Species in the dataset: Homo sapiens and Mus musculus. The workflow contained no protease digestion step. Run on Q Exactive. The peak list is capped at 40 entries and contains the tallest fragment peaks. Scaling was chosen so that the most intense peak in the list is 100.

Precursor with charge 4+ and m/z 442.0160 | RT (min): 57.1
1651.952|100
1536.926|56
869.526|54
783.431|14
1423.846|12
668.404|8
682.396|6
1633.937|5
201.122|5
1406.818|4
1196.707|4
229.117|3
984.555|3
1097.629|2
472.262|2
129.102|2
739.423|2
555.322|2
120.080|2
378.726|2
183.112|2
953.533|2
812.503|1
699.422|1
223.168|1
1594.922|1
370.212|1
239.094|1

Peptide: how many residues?
The peptide has 16 residues.

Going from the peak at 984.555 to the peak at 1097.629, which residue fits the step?
Taking the difference yields 113.074, in agreement with leucine or isoleucine (L/I), residue mass 113.084.

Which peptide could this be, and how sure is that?
IDLARVLDLGPITRRG
Confidence: 99%

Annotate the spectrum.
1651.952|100 y15+
1536.926|56 y14+
869.526|54 y8+
783.431|14 unknown
1423.846|12 y13+
668.404|8 b6+
682.396|6 y6-NH3+
1633.937|5 y15-H2O+
201.122|5 a2+
1406.818|4 y13-NH3+
1196.707|4 y11+
229.117|3 b2+
984.555|3 y9+
1097.629|2 y10+
472.262|2 y4-NH3+
129.102|2 unknown
739.423|2 y7-NH3+
555.322|2 unknown
120.080|2 unknown
378.726|2 y7++
183.112|2 unknown
953.533|2 unknown
812.503|1 unknown
699.422|1 y6+
223.168|1 unknown
1594.922|1 unknown
370.212|1 y7-NH3++
239.094|1 unknown

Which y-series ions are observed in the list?
y6, y7, y8, y9, y10, y11, y13, y14 and y15.

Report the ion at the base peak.
Peak at m/z 1651.952, assigned y15+: the last 15 residues (DLARVLDLGPITRRG), charge 1+.

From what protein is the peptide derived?
Pancreatic secretory granule membrane major glycoprotein GP2 (GP2, P55259, Homo sapiens), residues 489 to 504.